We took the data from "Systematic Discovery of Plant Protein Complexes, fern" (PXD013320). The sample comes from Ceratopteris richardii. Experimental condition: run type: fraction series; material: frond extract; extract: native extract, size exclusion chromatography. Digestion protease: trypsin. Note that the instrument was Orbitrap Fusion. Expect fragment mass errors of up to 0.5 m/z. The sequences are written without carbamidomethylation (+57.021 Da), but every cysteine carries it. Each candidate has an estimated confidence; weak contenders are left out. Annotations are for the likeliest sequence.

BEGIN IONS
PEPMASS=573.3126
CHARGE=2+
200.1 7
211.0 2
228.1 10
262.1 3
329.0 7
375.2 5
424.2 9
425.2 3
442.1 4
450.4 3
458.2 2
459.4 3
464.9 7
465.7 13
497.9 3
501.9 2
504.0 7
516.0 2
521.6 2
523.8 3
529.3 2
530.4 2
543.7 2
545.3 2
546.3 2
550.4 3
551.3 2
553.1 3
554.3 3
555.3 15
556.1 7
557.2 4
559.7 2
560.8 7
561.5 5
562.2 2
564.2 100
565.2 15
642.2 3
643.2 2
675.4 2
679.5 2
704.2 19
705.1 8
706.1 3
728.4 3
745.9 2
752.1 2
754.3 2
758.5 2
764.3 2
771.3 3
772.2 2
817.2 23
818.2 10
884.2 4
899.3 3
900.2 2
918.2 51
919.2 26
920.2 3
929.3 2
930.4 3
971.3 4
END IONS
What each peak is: 564.2 -> parent-H2O²⁺; 918.2 -> y8; 919.2 -> y8 M+1; 817.2 -> y7; 704.2 -> y6; 818.2 -> y7 M+1; 228.1 -> b2; 424.2 -> b4-H2O; 705.1 -> y6 M+1; 504.0 -> y4; 200.1 -> a2; 329.0 -> b3; 375.2 -> y3; 884.2 -> b8; 971.3 -> b9; 442.1 -> b4; 262.1 -> y2; 554.3 -> b5-NH3; 553.1 -> b5-H2O; 642.2 -> b6; 771.3 -> b7; 211.0 -> b2-NH3
Peptide: NLTLEAEISR
Chance of being right: 0.99
Monoisotopic mass: 1144.6088 Da; Precursor error: +1.6 ppm; Backbone bonds with an ion: 7 of 9; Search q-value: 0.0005; Taxon: Ceratopteris richardii; Observed mass: 1144.611 Da